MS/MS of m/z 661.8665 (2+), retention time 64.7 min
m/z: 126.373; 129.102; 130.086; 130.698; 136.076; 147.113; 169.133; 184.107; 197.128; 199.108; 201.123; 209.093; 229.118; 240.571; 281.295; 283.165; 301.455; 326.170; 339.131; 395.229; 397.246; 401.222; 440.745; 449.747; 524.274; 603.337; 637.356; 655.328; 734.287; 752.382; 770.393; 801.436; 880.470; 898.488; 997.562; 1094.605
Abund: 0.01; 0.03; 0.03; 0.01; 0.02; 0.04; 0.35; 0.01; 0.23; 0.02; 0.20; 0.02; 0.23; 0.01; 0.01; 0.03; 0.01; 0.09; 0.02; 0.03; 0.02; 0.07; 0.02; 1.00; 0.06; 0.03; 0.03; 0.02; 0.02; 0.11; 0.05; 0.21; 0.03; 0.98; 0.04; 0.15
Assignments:
* 129.102 = y(1)-H2O
* 130.086 = y(1)-NH3
* 147.113 = y(1)
* 169.133 = PV-CO internal
* 197.128 = PV internal
* 199.108 = PT internal
* 201.123 = a(2)
* 229.118 = b(2)
* 326.170 = b(3)
* 395.229 = VPPT internal
* 401.222 = y(7)(2+)
* 440.745 = y(8)-H2O(2+)
* 449.747 = y(8)(2+)
* 524.274 = PPTVE internal
* 603.337 = y(5)
* 637.356 = PPTVEL internal
* 655.328 = PTVELD internal
* 801.436 = y(7)
* 880.470 = y(8)-H2O
* 898.488 = y(8)
* 997.562 = y(9)
* 1094.605 = y(10)
Best candidate: VEPVPPTVELDK
P(correct): 99%
Modifications: none | Elemental formula: C60H99N13O20 | Precursor mass error: +4.2 ppm | Cleavages seen: 6 of 11 | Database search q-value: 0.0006

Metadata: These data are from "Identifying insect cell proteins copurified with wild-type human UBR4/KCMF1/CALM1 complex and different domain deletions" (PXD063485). Sample source (organism): Trichoplusia ni. Sample conditions: strain: High Five cells; material: purified recombinant human UBR4/KCMF1/CALM1 complex with copurified insect proteins; extract: HisTrap affinity and size-exclusion purification. Proteolytic enzyme: trypsin. The fragmentation method was HCD, and the measurements were made on Orbitrap Exploris 480.